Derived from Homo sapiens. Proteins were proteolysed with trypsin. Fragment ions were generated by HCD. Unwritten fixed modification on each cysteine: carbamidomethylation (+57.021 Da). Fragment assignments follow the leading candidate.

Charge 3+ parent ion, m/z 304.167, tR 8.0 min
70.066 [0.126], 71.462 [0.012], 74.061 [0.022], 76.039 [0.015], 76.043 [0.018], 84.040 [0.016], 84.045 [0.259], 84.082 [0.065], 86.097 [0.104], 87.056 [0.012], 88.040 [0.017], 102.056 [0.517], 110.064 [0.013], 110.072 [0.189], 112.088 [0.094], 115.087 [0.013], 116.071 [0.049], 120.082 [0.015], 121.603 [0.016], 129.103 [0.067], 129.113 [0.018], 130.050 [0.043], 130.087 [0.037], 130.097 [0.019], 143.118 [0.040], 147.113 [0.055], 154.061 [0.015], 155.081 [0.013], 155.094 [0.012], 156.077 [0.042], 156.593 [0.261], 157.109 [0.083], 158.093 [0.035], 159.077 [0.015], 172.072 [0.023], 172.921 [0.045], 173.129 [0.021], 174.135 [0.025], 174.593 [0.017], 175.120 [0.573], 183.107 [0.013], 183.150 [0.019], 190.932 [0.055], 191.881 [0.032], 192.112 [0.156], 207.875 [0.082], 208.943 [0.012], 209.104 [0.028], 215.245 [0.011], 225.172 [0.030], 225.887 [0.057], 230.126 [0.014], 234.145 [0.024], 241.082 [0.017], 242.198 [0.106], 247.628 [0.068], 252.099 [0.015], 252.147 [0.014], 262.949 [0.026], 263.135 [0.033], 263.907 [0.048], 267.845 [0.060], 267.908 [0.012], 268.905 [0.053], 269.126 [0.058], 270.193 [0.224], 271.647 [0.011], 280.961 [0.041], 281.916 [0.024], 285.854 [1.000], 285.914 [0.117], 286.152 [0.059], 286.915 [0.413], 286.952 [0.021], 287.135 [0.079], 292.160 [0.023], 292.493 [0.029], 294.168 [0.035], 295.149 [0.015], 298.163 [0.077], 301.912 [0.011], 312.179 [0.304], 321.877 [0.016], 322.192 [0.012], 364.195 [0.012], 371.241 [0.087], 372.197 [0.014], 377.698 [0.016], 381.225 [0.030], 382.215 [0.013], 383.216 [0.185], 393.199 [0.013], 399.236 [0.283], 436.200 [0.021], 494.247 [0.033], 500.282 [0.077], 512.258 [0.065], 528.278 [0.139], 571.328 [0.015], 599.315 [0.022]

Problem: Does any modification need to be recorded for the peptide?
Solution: The answer is no.

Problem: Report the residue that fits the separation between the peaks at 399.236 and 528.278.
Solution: Here the gap is 129.042, a match for glutamate (E) with its residue mass of 129.043.

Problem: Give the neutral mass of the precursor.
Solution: 909.479 Da, found by subtracting 1.00728 from the m/z and multiplying the difference by 3.

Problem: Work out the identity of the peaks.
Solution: y1 at 175.120 | y2 at 312.179 | y2(2+) at 156.593 | y3 at 383.216 | y3(2+) at 192.112 | y4 at 512.258 | y6(2+) at 377.698 | b2 at 270.193 | b3 at 399.236 | b4 at 528.278 | b5 at 599.315 | y1-H2O at 157.109 | y1-NH3 at 158.093 | y2-H2O at 294.168 | y2-NH3 at 295.149 | y4-H2O at 494.247 | y4-H2O(2+) at 247.628 | b3-H2O at 381.225 | a1 at 129.113 | a2 at 242.198 | a3 at 371.241 | a4 at 500.282 | precursor-H2O(3+) at 298.163 | imm E-H2O at 84.045 | imm L/I at 86.097 | imm E at 102.056 | imm H at 110.072 | imm R-NH3 at 112.088

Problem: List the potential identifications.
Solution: RLEEAHR
Assignment confidence: 99%

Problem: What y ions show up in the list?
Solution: y1, y2, y3, y4 and y6.

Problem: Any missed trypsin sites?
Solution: Yes, 1: after R1.